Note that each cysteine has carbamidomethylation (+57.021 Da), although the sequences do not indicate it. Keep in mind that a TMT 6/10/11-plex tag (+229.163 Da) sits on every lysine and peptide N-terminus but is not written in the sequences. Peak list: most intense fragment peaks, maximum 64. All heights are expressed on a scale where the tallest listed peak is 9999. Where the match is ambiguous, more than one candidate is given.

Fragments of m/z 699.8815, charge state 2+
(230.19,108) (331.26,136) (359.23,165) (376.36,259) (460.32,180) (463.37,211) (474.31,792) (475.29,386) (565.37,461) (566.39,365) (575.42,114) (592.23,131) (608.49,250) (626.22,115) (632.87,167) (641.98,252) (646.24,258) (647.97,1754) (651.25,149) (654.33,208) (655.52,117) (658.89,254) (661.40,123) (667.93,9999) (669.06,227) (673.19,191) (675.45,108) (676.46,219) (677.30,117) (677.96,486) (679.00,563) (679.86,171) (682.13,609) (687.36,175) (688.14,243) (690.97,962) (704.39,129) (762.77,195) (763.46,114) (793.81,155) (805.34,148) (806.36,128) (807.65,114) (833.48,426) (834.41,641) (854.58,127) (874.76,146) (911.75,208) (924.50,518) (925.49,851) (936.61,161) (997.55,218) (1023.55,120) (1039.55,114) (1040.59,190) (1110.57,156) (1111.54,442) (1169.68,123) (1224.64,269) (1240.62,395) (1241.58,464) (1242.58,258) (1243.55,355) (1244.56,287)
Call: TEM(ox)LSESK
Posterior probability: 90%
Monoisotopic mass: 1397.7478 Da | Matched intensity: 5% | Protein match: ASNSD1 upstream open reading frame protein (ASDURF, L0R819) | Precursor neutral mass: 1397.748 Da
Assigned peaks: 376.36 y1 | 463.37 y2 | 690.97 precursor-18(2+)

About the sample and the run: Species of origin: Homo sapiens. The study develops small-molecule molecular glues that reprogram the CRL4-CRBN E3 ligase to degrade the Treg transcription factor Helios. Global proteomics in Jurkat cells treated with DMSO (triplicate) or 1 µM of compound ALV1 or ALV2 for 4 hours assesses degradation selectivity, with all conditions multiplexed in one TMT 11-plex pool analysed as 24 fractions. The sample: run type: fraction series; strain: Jurkat; material: cells; health: T-cell acute lymphoblastic leukemia cell line; time: 4 hours; tmt channels: vehicle (DMSO) x3, ALV1 1 µM, ALV2 1 µM; fraction: 23. Enzyme: trypsin. Peptides were fragmented with CID and the spectra were recorded on Orbitrap Fusion Lumos. Fragment masses are of low resolution, good to about 0.5 m/z.